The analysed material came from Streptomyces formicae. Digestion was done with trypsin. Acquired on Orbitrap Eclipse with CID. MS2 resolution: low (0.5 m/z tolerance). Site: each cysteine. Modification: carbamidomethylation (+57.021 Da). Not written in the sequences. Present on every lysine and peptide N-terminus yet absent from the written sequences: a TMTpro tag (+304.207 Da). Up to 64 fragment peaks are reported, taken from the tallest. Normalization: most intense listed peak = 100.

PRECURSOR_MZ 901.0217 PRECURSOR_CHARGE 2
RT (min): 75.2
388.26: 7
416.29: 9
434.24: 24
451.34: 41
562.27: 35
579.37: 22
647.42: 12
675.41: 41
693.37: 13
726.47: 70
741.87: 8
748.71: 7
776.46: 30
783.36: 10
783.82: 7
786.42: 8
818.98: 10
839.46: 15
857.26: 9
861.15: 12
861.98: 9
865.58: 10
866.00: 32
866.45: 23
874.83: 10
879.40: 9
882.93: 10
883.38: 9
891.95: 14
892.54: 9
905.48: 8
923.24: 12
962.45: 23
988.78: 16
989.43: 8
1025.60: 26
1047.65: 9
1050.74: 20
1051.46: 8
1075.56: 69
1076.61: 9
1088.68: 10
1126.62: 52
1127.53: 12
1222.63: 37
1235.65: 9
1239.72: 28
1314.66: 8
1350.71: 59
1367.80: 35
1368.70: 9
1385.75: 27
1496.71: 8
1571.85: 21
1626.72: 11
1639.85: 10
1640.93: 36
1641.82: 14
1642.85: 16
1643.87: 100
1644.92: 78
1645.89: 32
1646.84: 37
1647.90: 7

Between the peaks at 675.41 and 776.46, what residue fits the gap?
It works out to 101.05, which fits threonine (T) (residue mass 101.05).

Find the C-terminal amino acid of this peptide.
Lysine, written K.

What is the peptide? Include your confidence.
- EQITEGIFQK, probability 99%

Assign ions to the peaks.
726.47 = y3+, 1075.56 = b7+, 1350.71 = b9+, 1126.62 = y7+, 451.34 = y1+, 675.41 = b3+, 1222.63 = b8+, 562.27 = b2+, 1367.80 = y9+, 776.46 = b4+, 1239.72 = y8+, 1025.60 = y6+, 434.24 = b1+, 962.45 = b6+, 579.37 = y2+, 839.46 = y4+, 891.95 = precursor-H2O++, 1127.53 = y7+ isotope, 647.42 = a3+, 1076.61 = b7+ isotope, 1368.70 = y9+ isotope, 905.48 = b5+

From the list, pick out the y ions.
y1, y2, y3, y4, y6, y7, y8 and y9.

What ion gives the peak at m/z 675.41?
Peak at m/z 675.41, assigned b3+: the first 3 residues (EQI), charge 1+.

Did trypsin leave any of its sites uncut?
Missed cleavages: none.

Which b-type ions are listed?
b1, b2, b3, b4, b5, b6, b7, b8 and b9.